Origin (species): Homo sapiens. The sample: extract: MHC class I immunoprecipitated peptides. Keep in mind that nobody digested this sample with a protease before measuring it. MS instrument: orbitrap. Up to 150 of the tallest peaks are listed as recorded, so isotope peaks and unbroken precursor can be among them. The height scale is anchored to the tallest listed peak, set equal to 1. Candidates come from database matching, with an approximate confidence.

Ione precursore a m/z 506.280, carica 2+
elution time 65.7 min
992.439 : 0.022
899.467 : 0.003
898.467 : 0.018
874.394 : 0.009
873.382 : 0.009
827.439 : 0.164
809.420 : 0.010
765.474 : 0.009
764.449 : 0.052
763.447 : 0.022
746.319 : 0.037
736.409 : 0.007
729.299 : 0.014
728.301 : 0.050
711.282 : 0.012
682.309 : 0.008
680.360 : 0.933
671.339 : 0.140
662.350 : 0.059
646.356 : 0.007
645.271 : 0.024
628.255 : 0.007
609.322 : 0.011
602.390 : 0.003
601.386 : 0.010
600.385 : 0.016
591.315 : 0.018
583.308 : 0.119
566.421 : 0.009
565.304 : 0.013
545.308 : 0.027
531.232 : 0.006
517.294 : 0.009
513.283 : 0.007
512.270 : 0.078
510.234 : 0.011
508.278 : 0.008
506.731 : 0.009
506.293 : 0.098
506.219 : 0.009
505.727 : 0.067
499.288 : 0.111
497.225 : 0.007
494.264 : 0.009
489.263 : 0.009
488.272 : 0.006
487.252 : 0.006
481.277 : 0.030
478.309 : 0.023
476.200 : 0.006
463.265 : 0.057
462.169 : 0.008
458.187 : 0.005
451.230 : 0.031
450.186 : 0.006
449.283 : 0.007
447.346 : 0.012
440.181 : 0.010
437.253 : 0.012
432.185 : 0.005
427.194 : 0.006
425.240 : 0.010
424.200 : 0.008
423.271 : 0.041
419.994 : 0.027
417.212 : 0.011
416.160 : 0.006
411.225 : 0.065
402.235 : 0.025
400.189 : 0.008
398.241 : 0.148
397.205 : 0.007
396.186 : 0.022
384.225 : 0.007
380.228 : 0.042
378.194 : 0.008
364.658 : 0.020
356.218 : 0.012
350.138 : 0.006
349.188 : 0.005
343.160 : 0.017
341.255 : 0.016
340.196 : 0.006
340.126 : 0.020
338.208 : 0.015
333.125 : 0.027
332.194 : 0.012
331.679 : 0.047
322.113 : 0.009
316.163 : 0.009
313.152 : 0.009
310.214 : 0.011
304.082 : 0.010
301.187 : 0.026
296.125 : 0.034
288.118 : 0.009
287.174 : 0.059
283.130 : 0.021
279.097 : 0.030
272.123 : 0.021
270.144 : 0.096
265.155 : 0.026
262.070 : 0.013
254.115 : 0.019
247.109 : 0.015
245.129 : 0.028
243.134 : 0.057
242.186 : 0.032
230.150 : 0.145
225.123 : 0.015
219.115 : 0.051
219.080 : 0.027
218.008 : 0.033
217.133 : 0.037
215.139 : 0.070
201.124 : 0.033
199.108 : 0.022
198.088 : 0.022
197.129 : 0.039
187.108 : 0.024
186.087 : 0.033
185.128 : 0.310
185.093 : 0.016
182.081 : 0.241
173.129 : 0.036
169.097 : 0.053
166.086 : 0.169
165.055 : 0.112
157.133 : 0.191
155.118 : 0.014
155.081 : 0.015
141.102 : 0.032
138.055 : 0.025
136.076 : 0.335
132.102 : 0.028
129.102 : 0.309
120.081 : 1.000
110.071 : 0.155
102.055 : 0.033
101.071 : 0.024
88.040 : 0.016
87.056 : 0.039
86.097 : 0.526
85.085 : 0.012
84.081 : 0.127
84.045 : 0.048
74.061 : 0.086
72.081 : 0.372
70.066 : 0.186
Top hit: LAFPATKTY
Chance of being right: 0.99
Formula: C49H74N10O13
Theoretical neutral mass: 1010.5437 Da
Explained intensity: 61%
Backbone bonds with an ion: 8 of 8
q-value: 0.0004
Precursor neutral mass: 1010.545 Da
Residues the ladder does not order: none
Peak labels: 70.066 imm. P | 74.061 imm. T | 84.081 imm. K-17 | 85.085 imm. K-17+i | 86.097 imm. L/I | 120.081 imm. F | 136.076 imm. Y | 141.102 int. PA-28 | 157.133 a2 | 169.097 int. PA | 182.081 y1 | 185.128 b2 | 217.133 int. FP-28 | 219.115 int. AF | 230.150 int. TK | 245.129 int. FP | 270.144 int. PAT | 283.130 y2 | 301.187 int. ATK | 316.163 int. AFP | 331.679 y6-18(2+) | 332.194 b3 | 356.218 b7-18(2+) | 398.241 int. PATK | 402.235 int. ATKT | 411.225 y3 | 417.212 int. FPAT | 494.264 y4-18 | 499.288 int. PATKT | 512.270 y4 | 565.304 y5-18 | 583.308 y5 | 662.350 y6-18 | 680.360 y6 | 809.420 y7-18 | 827.439 y7 | 898.467 y8 | 899.467 y8+i